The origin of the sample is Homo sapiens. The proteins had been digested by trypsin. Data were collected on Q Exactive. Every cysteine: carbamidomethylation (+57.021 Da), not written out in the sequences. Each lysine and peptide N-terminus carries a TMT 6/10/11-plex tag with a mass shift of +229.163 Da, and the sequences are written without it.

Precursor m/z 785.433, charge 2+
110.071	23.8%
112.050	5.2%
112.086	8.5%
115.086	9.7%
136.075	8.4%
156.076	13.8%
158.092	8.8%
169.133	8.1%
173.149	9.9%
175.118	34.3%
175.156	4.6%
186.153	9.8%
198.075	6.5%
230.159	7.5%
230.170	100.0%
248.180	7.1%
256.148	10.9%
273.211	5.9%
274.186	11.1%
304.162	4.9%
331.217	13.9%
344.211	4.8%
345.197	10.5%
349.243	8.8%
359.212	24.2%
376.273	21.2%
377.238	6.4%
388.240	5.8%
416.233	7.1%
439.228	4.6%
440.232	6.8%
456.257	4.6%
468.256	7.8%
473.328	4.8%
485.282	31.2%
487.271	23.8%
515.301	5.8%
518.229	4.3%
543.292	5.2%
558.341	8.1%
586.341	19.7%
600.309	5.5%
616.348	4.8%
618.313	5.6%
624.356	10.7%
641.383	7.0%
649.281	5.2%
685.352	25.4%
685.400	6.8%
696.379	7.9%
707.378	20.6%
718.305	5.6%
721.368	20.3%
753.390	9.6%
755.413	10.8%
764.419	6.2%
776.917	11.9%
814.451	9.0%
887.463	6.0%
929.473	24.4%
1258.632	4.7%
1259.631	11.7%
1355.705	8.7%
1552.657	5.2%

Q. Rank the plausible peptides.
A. EQVVEDRPVGGR - near certain

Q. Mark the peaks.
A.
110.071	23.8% ?
112.050	5.2% ?
112.086	8.5% immonium R-NH3
115.086	9.7% ?
136.075	8.4% ?
156.076	13.8% ?
158.092	8.8% y1-NH3
169.133	8.1% ?
173.149	9.9% ?
175.118	34.3% y1
175.156	4.6% ?
186.153	9.8% ?
198.075	6.5% ?
230.159	7.5% ?
230.170	100.0% whole tag
248.180	7.1% ?
256.148	10.9% ?
273.211	5.9% ?
274.186	11.1% ?
304.162	4.9% ?
331.217	13.9% a1
344.211	4.8% ?
345.197	10.5% ?
349.243	8.8% ?
359.212	24.2% b1
376.273	21.2% ?
377.238	6.4% ?
388.240	5.8% ?
416.233	7.1% ?
439.228	4.6% ?
440.232	6.8% ?
456.257	4.6% ?
468.256	7.8% y5-NH3
473.328	4.8% ?
485.282	31.2% y5
487.271	23.8% b2
515.301	5.8% ?
518.229	4.3% ?
543.292	5.2% b7++
558.341	8.1% a3
586.341	19.7% b3
600.309	5.5% ?
616.348	4.8% ?
618.313	5.6% ?
624.356	10.7% y6-NH3
641.383	7.0% y6
649.281	5.2% ?
685.352	25.4% ?
685.400	6.8% b4
696.379	7.9% ?
707.378	20.6% ?
718.305	5.6% ?
721.368	20.3% ?
753.390	9.6% ?
755.413	10.8% ?
764.419	6.2% ?
776.917	11.9% prec-NH3++
814.451	9.0% b5
887.463	6.0% ?
929.473	24.4% b6
1258.632	4.7% ?
1259.631	11.7% ?
1355.705	8.7% ?
1552.657	5.2% ?

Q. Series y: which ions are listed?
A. y1, y5 and y6.

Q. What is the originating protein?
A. Golgi membrane protein 1 (GOLM1, Q8NBJ4), residues 277 to 288.